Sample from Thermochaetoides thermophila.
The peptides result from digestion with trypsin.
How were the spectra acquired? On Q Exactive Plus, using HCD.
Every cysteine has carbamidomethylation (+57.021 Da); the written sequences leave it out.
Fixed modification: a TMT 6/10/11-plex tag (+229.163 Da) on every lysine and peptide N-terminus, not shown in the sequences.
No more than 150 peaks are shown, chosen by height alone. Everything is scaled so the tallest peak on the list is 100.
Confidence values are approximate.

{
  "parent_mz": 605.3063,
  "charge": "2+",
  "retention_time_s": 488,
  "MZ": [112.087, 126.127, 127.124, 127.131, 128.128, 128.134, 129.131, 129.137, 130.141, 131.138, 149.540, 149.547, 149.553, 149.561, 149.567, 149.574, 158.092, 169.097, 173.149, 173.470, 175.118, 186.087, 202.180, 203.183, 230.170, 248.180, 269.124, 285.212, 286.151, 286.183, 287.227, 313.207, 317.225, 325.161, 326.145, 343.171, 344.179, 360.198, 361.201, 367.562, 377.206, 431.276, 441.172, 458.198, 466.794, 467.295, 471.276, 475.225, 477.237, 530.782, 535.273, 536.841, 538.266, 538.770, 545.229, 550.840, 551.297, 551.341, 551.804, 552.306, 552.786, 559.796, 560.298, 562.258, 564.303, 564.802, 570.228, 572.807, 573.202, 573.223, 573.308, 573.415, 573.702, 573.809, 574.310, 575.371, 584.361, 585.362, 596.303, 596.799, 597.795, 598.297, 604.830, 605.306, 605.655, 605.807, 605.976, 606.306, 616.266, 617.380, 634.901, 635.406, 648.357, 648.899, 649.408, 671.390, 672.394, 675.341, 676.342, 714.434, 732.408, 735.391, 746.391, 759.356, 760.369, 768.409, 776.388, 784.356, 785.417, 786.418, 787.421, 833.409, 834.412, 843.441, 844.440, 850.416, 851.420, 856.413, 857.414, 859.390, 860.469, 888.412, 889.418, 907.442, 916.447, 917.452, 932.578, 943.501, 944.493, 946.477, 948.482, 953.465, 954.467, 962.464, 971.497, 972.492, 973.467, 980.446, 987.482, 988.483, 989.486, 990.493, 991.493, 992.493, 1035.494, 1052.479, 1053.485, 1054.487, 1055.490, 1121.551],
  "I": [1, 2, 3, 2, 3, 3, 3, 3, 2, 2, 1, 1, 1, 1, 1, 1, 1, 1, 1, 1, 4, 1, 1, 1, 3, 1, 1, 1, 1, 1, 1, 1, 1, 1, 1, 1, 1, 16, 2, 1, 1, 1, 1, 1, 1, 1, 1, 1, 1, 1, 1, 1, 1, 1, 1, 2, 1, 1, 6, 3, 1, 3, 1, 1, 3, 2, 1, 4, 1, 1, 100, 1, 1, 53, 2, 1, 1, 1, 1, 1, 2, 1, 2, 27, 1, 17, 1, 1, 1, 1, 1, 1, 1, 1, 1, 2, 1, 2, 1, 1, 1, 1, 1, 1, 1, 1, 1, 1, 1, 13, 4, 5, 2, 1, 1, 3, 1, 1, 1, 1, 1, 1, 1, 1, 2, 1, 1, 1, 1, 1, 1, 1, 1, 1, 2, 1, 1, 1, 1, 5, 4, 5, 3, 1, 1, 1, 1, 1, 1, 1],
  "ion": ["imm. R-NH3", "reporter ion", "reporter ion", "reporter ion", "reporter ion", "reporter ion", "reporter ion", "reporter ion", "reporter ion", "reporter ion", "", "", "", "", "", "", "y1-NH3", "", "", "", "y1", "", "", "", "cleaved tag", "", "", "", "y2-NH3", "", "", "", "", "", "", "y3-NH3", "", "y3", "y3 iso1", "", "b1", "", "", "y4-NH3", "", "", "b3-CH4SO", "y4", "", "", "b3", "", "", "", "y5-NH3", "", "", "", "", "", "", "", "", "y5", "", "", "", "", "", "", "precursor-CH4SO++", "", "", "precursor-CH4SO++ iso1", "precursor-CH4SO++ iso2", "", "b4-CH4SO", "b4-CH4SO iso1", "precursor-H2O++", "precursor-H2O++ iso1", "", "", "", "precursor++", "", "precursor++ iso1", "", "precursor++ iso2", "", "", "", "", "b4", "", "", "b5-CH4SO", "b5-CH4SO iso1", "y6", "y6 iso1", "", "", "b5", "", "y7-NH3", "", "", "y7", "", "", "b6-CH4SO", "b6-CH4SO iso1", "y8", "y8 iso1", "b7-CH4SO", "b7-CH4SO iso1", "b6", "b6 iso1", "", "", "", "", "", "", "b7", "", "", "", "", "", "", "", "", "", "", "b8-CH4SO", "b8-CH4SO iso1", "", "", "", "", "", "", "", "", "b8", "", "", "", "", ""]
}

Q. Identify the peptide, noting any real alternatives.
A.
  M[+15.9949]GTLSDGQR 99%
Probable second peptide in the scan: KHHAPAPVPAPGSTTTYAR, charge 4, m/z 605.09; its peaks: y8 856.413, b4 932.578, y9 953.465, y11 1121.551